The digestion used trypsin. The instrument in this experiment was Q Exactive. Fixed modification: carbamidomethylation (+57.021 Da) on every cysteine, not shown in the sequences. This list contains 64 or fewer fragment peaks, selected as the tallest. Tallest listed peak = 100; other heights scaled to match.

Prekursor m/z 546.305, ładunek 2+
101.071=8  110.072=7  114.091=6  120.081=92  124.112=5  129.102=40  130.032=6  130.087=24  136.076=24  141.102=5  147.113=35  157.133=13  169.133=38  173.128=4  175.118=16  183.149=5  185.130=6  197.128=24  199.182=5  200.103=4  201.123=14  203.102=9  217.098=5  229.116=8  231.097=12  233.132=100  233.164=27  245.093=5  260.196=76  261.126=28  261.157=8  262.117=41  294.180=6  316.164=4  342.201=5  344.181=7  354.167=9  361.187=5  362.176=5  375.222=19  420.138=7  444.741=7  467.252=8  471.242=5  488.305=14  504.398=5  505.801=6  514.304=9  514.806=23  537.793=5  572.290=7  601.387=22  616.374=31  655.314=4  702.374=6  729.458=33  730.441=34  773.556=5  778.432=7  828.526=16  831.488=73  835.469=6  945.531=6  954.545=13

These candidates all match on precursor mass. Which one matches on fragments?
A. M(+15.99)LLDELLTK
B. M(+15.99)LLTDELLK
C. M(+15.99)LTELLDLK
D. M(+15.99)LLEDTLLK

C, i.e. M(+15.99)LTELLDLK. Count the b and y ions that match: 3 for A, 4 for B, 9 for C and 4 for D.

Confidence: 99%
Peak assignments:
y1 147.113
y2 260.196
y3 375.222
y4 488.305
y5 601.387
y6 730.441
y7 831.488
b2 261.126
b3 362.176
y1-18 129.102
y1-17 130.087
b2-64 197.128
a2 233.132
p-64^2 514.304
p-17^2 537.793
int LLD 342.201
int LTE 344.181
int ELLD 471.242
Probably mixed in: FNVLLNTIR [z=2] - y1 175.118, b2 262.117, b3 361.187, y5 616.374, y6 729.458, y7 828.526